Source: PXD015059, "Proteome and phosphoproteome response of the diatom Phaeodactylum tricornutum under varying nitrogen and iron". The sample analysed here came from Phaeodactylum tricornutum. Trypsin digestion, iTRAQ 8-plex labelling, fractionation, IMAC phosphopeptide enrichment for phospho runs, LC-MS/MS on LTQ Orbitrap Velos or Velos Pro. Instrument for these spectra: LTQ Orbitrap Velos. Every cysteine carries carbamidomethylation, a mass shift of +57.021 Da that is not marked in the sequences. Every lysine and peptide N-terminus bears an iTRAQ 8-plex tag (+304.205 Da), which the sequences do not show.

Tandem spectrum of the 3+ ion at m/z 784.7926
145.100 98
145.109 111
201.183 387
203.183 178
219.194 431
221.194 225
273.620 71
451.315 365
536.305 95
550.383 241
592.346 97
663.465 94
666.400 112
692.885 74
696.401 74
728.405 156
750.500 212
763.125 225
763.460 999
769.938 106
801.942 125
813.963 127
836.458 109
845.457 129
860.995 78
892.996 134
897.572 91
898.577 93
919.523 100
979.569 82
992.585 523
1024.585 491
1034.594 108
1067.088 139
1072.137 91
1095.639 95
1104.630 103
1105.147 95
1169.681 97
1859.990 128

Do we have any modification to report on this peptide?
Yes, the peptide is modified: oxidation on M1.

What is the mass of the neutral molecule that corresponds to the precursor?
2351.356 Da, where the mass equals 3 times (m/z − 1.00728).

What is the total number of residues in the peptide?
The peptide is 14 residues long.

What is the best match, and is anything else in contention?
M[Oxidation]GKELGSGAFSIVK (confident)

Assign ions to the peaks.
y1	451.315
y2	550.383
b5(2+)	592.346
y3	663.465
b8(2+)	692.885
b9(2+)	728.405
y4	750.500
p-CH4SO(3+)	763.460
b10(2+)	801.942
b11-H2O(2+)	836.458
b11(2+)	845.457
b12-H2O(2+)	892.996
y5	897.572
y5 iso1	898.577
y8-NH3	1095.639
y9	1169.681

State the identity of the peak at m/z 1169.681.
m/z 1169.681, ion y9, the last 9 residues (GSGAFSIVK), charge 1+.

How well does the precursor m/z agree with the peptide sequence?
The expected m/z is 784.7956, making the error -3.9 ppm.

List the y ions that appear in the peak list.
y1, y2, y3, y4, y5 and y9.